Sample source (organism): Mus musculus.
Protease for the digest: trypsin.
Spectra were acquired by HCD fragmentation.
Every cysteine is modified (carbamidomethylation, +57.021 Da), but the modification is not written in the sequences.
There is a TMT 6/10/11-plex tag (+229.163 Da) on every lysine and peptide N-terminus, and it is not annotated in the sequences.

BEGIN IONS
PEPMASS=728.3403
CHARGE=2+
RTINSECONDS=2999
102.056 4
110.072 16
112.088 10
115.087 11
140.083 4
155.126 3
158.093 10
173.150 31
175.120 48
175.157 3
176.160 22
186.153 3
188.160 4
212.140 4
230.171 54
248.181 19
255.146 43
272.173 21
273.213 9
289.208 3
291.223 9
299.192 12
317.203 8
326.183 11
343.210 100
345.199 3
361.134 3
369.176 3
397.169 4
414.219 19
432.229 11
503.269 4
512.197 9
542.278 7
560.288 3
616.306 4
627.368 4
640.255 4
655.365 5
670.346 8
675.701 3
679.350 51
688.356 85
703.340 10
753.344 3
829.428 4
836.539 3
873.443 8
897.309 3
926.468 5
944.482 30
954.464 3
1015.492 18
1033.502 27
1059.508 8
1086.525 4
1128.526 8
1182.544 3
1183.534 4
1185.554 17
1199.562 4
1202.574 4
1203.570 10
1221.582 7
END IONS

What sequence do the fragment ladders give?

The precursor sits at m/z 728.3403 with charge 2+, so the neutral mass is 1454.666 Da.

The y series is read from the C-terminus and starts from water plus a proton (19.018):
y1 175.120: +156.102 = R
y2 272.173: +97.053 = P
y3 343.210: +71.037 = A
y 616.306: +273.096 = a mass that would fit C(+57.02) + L/I, or S + W
y 703.340: +87.034 = S
y 873.443: +170.103 = a mass that would fit A + V, or G + L/I
y 944.482: +71.039 = A
y 1059.508: +115.026 = D
From the last y ion to the intact peptide (MH+): 396.17 = S(+79.97) with the terminal +229.16

b series, read from the N-terminus, starting from a proton (1.007):
b1 397.169: +396.162 = S(+79.97) with the terminal +229.16
b2 512.197: +115.028 = D
b 640.255: +128.058 = a mass that would fit Q, or A + G
b 753.344: +113.089 = L/I

Joining the ladders at b 640.255 and y 873.443: 57.02 = G

That gives S(+79.97)DAGLS(273.096 Da)APR; these steps do not settle the rest. Any L could be I.

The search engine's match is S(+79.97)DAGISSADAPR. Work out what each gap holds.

SAD weighs 273.096, for the gap of 273.096.
Peptide mass: 1454.661 Da (calculated).

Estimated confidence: 0.99
Annotation:
m/z 112.088: imm. R-NH3
m/z 158.093: y1-NH3
m/z 175.120: y1
m/z 230.171: tag ion
m/z 255.146: y2-NH3
m/z 272.173: y2
m/z 326.183: y3-NH3
m/z 343.210: y3
m/z 361.134: SSAD internal
m/z 369.176: a1
m/z 397.169: b1
m/z 414.219: b2-H3PO4
m/z 512.197: b2
m/z 542.278: b4-H3PO4
m/z 616.306: y6
m/z 640.255: b4
m/z 655.365: b5-H3PO4
m/z 679.350: prec-H3PO4++
m/z 703.340: y7
m/z 753.344: b5
m/z 829.428: b7-H3PO4
m/z 873.443: y9
m/z 926.468: y10-H2O
m/z 944.482: y10
m/z 1015.492: b9-H3PO4
m/z 1059.508: y11
m/z 1086.525: b10-H3PO4